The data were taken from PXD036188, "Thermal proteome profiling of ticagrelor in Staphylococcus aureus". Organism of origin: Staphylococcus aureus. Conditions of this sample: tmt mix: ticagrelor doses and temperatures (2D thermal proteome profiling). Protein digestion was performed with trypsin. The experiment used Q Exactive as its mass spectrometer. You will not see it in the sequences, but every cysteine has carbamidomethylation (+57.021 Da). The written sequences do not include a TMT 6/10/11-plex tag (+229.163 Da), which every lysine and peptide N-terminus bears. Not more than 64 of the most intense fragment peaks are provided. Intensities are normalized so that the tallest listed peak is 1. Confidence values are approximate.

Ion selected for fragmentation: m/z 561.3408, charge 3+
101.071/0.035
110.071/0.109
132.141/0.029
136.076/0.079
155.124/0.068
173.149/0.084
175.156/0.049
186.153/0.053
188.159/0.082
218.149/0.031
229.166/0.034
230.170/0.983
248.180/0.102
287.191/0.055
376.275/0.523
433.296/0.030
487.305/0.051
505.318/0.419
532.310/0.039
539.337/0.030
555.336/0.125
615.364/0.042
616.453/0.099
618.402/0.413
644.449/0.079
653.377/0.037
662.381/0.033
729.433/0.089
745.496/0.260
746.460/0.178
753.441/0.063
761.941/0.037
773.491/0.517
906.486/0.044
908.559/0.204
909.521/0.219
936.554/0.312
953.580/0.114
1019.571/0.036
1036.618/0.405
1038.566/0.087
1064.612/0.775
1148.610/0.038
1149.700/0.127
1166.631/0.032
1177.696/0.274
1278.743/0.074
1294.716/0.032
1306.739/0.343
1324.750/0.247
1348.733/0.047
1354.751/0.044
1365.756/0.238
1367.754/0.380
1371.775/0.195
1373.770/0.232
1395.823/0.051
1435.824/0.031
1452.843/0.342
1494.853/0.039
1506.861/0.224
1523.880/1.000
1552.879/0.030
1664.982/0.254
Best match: GKEYQLEK, probability 99%
Formula: C68[13C]12H131N14[15N]3O21; Monoisotopic mass: 1681.0019 Da; Precursor error: -0.8 ppm; Matched intensity: 60%; Neutral mass: 1681.001 Da
Interpreted peaks: 101.071 [imm(Q)], 136.076 [imm(Y)], 230.170 [tag ion], 287.191 [b1], 376.275 [y1], 487.305 [y2-H2O], 505.318 [y2], 555.336 [precursor-H2O^3+], 616.453 [a2], 618.402 [y3], 644.449 [b2], 729.433 [y4-NH3], 745.496 [a3], 746.460 [y4], 773.491 [b3], 908.559 [a4], 909.521 [y5], 936.554 [b4], 1036.618 [a5], 1038.566 [y6], 1064.612 [b5], 1149.700 [a6], 1177.696 [b6], 1278.743 [a7], 1306.739 [b7], 1395.823 [y7]